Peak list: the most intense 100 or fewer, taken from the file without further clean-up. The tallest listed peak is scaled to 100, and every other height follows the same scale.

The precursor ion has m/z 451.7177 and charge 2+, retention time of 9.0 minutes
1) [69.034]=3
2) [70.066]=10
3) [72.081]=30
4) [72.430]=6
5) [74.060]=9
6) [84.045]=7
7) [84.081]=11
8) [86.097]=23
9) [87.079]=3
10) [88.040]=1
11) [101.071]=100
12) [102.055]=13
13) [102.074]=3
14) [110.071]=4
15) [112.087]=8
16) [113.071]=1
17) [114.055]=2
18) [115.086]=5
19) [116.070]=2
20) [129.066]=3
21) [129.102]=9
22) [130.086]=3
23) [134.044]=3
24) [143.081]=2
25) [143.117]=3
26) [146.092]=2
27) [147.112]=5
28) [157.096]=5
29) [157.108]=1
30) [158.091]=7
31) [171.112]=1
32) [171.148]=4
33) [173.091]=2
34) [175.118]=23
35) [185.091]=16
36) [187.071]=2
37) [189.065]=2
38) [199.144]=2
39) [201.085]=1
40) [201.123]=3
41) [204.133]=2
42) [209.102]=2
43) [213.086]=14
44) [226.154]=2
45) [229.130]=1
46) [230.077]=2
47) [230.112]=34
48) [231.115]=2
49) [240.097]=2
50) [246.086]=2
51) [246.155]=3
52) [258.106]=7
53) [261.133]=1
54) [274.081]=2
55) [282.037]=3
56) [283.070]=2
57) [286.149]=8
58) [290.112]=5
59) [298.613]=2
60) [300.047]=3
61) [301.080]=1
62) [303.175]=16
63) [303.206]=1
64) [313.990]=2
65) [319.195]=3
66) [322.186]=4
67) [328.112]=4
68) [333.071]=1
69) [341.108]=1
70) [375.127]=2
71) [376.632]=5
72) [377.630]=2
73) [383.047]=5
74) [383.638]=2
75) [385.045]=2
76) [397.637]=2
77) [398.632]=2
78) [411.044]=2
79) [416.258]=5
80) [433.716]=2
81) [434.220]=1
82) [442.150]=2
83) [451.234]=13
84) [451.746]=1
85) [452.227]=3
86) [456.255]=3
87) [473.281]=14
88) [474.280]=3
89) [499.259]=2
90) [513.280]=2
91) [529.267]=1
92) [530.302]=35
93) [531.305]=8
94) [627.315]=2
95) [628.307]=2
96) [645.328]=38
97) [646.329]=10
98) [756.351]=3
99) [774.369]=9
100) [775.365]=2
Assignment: [+57.0215]-AEDGGIGAR
Assignment confidence: highly likely, 85%
Other contenders: something else [less likely, 15%]
Modifications: carbamidomethylation on the N-terminus
Molecular formula: C35H59N13O15
Error: -5.0 ppm
Bonds covered: 8 of 8
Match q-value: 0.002
Observed mass: 901.421 Da
Ions assigned: 84.05 -> Imm-E-H2O, 86.10 -> Imm-L/I, 88.04 -> Imm-D, 101.07 -> a1, 102.06 -> Imm-E, 102.07 -> a1+i, 112.09 -> Imm-R-NH3, 129.07 -> b1, 143.12 -> internal-GI-CO, 157.11 -> y1-H2O, 158.09 -> y1-NH3, 171.11 -> internal-GI, 175.12 -> y1, 229.13 -> y2-NH3, 230.08 -> internal-DGG, 230.11 -> a2, 231.12 -> a2+i, 240.10 -> b2-H2O, 246.16 -> y2, 258.11 -> b2, 286.15 -> y3-NH3, 303.18 -> y3, 416.26 -> y4, 456.26 -> y5-NH3, 473.28 -> y5, 474.28 -> y5+i, 513.28 -> y6-NH3, 530.30 -> y6, 531.31 -> y6+i, 627.32 -> y7-H2O, 628.31 -> y7-NH3, 645.33 -> y7, 646.33 -> y7+i, 756.35 -> y8-H2O, 774.37 -> y8

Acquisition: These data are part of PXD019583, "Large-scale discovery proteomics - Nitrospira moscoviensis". organism=Nitrospira moscoviensis. Sample details: run type: fraction series; strain: M-1; genome: NZ_CP011801.1; material: cells; medium: NOB mineral salts medium with nitrite; setting: membrane bioreactor, steady state; extract: soluble protein fraction, high pH reversed-phase fractionated; fraction: high pH fraction 1. Proteolysis: trypsin. Instrument used: Q Exactive.